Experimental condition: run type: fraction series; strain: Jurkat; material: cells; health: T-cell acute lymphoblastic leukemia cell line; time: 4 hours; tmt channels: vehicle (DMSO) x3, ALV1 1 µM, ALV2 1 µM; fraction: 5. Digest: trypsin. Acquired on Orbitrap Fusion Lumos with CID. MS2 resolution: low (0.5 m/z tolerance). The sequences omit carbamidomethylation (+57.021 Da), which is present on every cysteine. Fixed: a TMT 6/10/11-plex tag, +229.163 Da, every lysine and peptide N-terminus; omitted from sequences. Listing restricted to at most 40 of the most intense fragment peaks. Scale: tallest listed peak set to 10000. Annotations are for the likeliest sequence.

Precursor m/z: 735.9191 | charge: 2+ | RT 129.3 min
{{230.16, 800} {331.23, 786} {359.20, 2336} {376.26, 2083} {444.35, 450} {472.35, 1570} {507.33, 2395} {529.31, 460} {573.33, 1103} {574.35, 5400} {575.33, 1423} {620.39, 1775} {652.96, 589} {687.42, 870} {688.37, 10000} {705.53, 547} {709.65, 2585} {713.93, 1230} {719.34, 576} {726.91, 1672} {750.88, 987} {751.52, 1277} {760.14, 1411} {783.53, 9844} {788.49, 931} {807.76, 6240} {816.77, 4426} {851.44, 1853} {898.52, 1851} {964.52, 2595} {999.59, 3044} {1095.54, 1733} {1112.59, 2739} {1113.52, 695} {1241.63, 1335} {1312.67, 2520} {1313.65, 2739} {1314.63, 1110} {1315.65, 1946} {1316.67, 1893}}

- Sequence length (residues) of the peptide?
  8 residues in total.

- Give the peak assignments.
  376.26 = y1 | 507.33 = y2 | 620.39 = y3 | 783.53 = y4 | 898.52 = y5 | 999.59 = y6 | 1112.59 = y7 | 359.20 = b1 | 472.35 = b2 | 573.33 = b3 | 688.37 = b4 | 851.44 = b5 | 964.52 = b6 | 1095.54 = b7 | 331.23 = a1 | 444.35 = a2 | 726.91 = parent-H2O^2+ | 1113.52 = y7 13C

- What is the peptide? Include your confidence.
  - ELTDYLMK	99%

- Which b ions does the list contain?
  b1, b2, b3, b4, b5, b6 and b7.